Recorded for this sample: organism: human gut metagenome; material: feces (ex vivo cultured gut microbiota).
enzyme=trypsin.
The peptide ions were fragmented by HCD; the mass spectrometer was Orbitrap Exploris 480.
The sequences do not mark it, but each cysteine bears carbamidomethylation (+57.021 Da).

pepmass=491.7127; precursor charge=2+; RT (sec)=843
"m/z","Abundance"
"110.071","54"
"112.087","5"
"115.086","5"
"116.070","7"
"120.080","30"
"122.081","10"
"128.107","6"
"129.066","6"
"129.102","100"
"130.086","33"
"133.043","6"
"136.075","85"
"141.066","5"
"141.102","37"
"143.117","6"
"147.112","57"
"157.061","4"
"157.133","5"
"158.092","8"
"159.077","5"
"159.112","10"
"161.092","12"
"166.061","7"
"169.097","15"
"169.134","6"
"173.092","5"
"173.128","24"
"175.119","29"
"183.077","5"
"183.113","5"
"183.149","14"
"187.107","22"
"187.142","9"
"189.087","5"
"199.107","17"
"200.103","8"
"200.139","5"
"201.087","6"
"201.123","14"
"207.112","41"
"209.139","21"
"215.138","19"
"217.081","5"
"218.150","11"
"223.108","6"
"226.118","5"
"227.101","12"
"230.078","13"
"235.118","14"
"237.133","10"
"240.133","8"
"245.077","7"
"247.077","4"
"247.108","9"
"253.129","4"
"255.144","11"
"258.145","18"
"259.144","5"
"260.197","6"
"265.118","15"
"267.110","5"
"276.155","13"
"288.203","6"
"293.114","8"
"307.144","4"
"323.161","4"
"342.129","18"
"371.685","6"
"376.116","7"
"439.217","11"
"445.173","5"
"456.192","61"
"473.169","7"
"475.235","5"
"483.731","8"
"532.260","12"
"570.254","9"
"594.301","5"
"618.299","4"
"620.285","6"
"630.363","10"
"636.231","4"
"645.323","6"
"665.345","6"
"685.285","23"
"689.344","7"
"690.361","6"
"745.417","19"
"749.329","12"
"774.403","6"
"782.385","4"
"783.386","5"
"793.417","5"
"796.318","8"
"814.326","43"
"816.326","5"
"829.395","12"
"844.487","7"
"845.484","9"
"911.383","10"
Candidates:
* APEDMYEK [confident]
Mods: none
Elemental formula: C42H63N9O16S
Calculated monoisotopic mass: 981.4113 Da
Explained intensity: 42%
Bonds covered: 7 of 7
Observed mass: 981.411 Da
Order not fixed by the main ion series: none
Annotated peaks: 129.102 y1-18, 130.086 y1-17, 136.075 imm. Y, 141.102 a2, 147.112 y1, 169.097 b2, 258.145 y2-18, 276.155 y2, 342.129 int PED, 376.116 int EDM, 439.217 y3, 456.192 y7^2, 473.169 int PEDM, 570.254 y4, 636.231 int PEDMY, 685.285 y5, 796.318 y6-18, 814.326 y6, 911.383 y7